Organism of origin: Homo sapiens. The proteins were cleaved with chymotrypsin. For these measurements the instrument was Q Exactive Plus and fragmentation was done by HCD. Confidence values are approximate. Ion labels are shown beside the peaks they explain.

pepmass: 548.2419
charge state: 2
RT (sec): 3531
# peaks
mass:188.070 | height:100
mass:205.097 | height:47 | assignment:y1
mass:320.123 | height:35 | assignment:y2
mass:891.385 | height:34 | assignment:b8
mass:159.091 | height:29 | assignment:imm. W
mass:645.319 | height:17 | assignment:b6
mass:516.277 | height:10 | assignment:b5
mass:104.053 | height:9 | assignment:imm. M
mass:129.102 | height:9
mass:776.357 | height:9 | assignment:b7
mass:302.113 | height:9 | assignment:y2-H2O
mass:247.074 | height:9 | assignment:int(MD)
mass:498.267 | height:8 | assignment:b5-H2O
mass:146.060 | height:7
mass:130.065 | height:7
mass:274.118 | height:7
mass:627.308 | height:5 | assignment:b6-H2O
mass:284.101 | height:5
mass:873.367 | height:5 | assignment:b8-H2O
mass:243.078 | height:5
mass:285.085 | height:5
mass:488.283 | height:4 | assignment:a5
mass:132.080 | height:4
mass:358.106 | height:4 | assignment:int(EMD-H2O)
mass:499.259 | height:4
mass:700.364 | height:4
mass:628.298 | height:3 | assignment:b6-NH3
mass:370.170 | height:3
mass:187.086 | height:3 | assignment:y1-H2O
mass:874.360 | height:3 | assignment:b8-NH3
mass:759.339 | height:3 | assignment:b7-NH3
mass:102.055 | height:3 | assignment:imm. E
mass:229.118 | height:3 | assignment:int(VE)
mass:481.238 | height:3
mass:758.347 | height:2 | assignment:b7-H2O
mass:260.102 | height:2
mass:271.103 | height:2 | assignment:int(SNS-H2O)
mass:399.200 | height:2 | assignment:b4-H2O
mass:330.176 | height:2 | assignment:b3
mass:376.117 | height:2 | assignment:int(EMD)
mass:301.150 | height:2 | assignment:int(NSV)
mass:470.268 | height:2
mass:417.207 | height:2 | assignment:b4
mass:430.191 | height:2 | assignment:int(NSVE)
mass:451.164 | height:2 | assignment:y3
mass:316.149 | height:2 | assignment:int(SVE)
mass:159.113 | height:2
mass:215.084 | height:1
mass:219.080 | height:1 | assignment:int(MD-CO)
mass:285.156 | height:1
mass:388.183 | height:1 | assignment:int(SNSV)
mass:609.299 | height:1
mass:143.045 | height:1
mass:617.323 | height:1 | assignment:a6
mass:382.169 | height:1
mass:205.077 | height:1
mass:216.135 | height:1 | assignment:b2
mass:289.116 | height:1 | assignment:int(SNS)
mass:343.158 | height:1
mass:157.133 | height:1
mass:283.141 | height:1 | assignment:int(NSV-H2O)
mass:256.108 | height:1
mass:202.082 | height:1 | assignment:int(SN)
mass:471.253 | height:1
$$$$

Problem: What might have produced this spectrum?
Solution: KSNSVEMDW (99%)